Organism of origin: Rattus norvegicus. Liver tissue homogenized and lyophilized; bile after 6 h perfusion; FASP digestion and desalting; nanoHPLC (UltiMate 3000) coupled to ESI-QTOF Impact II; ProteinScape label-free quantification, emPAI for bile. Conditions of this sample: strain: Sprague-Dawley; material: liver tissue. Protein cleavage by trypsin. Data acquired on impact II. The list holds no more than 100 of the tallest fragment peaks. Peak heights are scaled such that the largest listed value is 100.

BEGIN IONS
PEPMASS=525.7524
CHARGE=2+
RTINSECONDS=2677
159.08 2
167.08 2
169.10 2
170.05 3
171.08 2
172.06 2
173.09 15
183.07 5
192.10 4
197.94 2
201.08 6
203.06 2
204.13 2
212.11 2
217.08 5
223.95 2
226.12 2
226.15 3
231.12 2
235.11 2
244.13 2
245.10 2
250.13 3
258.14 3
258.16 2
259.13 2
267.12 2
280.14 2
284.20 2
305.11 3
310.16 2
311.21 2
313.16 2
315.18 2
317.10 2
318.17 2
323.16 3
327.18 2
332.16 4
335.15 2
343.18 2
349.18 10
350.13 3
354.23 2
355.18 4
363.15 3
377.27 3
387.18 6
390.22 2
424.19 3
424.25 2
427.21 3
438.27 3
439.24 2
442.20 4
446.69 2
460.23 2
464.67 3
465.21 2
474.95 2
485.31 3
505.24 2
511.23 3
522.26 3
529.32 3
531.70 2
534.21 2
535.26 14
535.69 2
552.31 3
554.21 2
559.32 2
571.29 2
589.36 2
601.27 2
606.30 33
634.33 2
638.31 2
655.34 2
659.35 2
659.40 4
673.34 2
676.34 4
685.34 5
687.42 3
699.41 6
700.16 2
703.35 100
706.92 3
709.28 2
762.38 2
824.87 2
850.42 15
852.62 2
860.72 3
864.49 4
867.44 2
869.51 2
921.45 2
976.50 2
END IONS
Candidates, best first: {"EAFPAWSSR": "99%"}
Modified residues: none | Calculated mass: 1049.4930 Da | Precursor mass error: -2.7 ppm | Share of listed intensity explained: 50% | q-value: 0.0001 | Order not fixed by the main ion series: S7-R9
Fragment matches: {"int. PA": 169.10, "a(2)": 173.09, "b(2)-H2O": 183.07, "b(2)": 201.08, "y(4)-H2O(2+)": 259.13, "y(3)-NH3": 332.16, "y(3)": 349.18, "y(4)": 535.26, "y(5)": 606.30, "y(6)-H2O": 685.34, "y(6)": 703.35, "y(7)": 850.42, "y(8)": 921.45}